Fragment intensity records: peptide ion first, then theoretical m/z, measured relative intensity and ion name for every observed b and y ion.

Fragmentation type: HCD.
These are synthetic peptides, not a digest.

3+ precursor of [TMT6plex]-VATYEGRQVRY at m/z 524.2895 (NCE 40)
182.08: 90 "y_1"
329.24: 350 "b_1"
338.18: 90 "y_2"
389.72: 670 "y_6++"
400.28: 550 "b_2"
437.25: 100 "y_3"
454.24: 40 "y_7++"
501.32: 1000 "b_3"
503.78: 210 "b_7++"
535.77: 30 "y_8++"
565.31: 200 "y_4"
567.81: 170 "b_8++"
586.30: 40 "y_9++"
617.34: 170 "b_9++"
621.81: 160 "y_10++"
664.39: 340 "b_4"
778.43: 20 "y_6"
793.43: 210 "b_5"
850.45: 40 "b_6"

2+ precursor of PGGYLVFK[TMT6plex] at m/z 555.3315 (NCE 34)
155.08: 140 "b_2"
212.10: 380 "b_3"
375.17: 540 "b_4"
376.28: 350 "y_1"
488.25: 310 "b_5"
523.34: 1000 "y_2"
587.32: 70 "b_6"
622.41: 610 "y_3"
735.50: 260 "y_4"
898.56: 30 "y_5"
955.58: 40 "y_6"
1012.60: 60 "y_7"

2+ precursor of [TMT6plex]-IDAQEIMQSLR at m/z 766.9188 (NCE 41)
175.12: 630 "y_1"
288.20: 100 "y_2"
343.25: 340 "b_1"
375.24: 90 "y_3"
458.28: 670 "b_2"
503.29: 80 "y_4"
529.32: 240 "b_3"
634.33: 120 "y_5"
657.38: 370 "b_4"
747.42: 250 "y_6"
786.42: 1000 "b_5"
876.46: 100 "y_7"
899.50: 350 "b_6"
1004.52: 80 "y_8"
1030.54: 130 "b_7"
1075.56: 600 "y_9"
1158.60: 40 "b_8"
1190.58: 230 "y_10"
1245.63: 20 "b_9"

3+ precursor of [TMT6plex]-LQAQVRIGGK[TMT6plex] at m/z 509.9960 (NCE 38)
302.21: 20 "y_4++"
343.25: 220 "b_1"
376.28: 160 "y_1"
380.26: 30 "y_5++"
429.79: 60 "y_6++"
433.30: 170 "y_2"
463.29: 280 "b_6++"
471.31: 320 "b_2"
490.32: 1000 "y_3"
493.82: 40 "y_7++"
529.34: 150 "y_8++"
542.35: 320 "b_3"
576.86: 40 "b_9++"
593.37: 410 "y_9++"
603.40: 600 "y_4"
670.41: 500 "b_4"
769.48: 130 "b_5"

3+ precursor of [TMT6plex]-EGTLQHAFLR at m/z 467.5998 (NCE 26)
175.12: 120 "y_1"
288.20: 60 "y_2"
322.19: 680 "y_5++"
359.21: 20 "b_1"
386.22: 60 "y_6++"
416.23: 30 "b_2"
435.27: 430 "y_3"
442.76: 30 "y_7++"
448.25: 510 "b_6++"
483.76: 330 "b_7++"
506.31: 1000 "y_4"
517.28: 570 "b_3"
521.79: 30 "y_9++"
557.30: 110 "b_8++"
613.84: 50 "b_9++"
630.37: 570 "b_4"
643.37: 740 "y_5"
758.42: 690 "b_5"
771.43: 110 "y_6"

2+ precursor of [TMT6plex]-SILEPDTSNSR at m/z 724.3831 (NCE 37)
175.12: 160 "y_1"
262.15: 50 "y_2"
317.20: 400 "b_1"
376.19: 30 "y_3"
430.29: 390 "b_2"
463.23: 40 "y_4"
543.37: 360 "b_3"
564.27: 1000 "y_5"
672.41: 820 "b_4"
679.30: 20 "y_6"
769.47: 20 "b_5"
776.35: 610 "y_7"
884.49: 420 "b_6"
905.40: 140 "y_8"
985.54: 40 "b_7"
1018.48: 240 "y_9"
1072.57: 40 "b_8"
1131.56: 130 "y_10"
1186.62: 30 "b_9"

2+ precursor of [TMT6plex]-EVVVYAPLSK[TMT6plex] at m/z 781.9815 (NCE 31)
359.21: 340 "b_1"
376.28: 150 "y_1"
458.28: 450 "b_2"
463.31: 160 "y_2"
557.35: 570 "b_3"
576.39: 20 "y_3"
656.42: 630 "b_4"
673.44: 1000 "y_4"
744.48: 500 "y_5"
819.48: 460 "b_5"
890.52: 550 "b_6"
907.55: 570 "y_6"
1006.61: 350 "y_7"
1100.66: 40 "b_8"
1105.68: 240 "y_8"
1187.69: 20 "b_9"
1204.75: 150 "y_9"

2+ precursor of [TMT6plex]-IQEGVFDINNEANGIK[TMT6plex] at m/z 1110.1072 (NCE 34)
343.25: 550 "b_1"
376.28: 1000 "y_1"
471.31: 430 "b_2"
489.36: 150 "y_2"
546.38: 430 "y_3"
600.36: 510 "b_3"
657.38: 310 "b_4"
660.42: 340 "y_4"
731.46: 370 "y_5"
756.45: 510 "b_5"
860.50: 120 "y_6"
903.51: 230 "b_6"
974.55: 170 "y_7"
1018.54: 850 "b_7"
1088.59: 290 "y_8"
1131.62: 250 "b_8"
1201.67: 420 "y_9"
1245.67: 130 "b_9"
1316.70: 130 "y_10"
1359.71: 70 "b_10"
1463.77: 210 "y_11"
1488.75: 150 "b_11"
1559.79: 50 "b_12"
1562.84: 20 "y_12"
1619.86: 110 "y_13"
1673.83: 40 "b_13"
1730.85: 50 "b_14"
1748.90: 40 "y_14"
1843.94: 30 "b_15"
1876.96: 30 "y_15"